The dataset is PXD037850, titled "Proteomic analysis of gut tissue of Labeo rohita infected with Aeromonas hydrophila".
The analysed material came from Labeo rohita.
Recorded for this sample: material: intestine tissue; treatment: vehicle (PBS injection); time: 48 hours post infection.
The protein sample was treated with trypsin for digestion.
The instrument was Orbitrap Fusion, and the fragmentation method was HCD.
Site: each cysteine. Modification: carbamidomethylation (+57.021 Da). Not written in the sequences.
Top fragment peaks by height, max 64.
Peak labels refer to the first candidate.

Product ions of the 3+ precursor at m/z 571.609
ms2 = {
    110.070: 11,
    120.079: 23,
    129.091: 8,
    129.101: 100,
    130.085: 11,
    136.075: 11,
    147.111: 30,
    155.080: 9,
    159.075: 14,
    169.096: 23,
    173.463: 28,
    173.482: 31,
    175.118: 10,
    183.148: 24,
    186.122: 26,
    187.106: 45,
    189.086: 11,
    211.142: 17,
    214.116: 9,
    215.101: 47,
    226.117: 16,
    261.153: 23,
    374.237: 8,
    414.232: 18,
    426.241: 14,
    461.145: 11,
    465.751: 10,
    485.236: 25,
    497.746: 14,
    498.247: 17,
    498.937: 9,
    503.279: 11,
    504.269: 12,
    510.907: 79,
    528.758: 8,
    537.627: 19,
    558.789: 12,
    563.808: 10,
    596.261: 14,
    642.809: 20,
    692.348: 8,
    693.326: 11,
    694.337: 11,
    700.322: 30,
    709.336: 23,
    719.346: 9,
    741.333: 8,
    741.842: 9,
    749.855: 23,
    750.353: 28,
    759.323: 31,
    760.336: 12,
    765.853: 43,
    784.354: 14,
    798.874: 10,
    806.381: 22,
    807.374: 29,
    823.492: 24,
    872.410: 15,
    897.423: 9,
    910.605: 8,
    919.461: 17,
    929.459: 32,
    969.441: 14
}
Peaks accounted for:
ion	m/z
y1	147.111
y2	261.153
y3	374.237
y4	503.279
y6	719.346
y7	806.381
y8	919.461
y9++	528.758
y12++	642.809
y13++	700.322
y14++	749.855
y15++	807.374
b2	215.101
y1-H2O	129.101
y1-NH3	130.085
y14-NH3++	741.333
a2	187.106
imm(H)	110.070
y14++ M+1	750.353
Proposed peptides:
#1 VDVDGNGHISTDELNK, probability 0.99
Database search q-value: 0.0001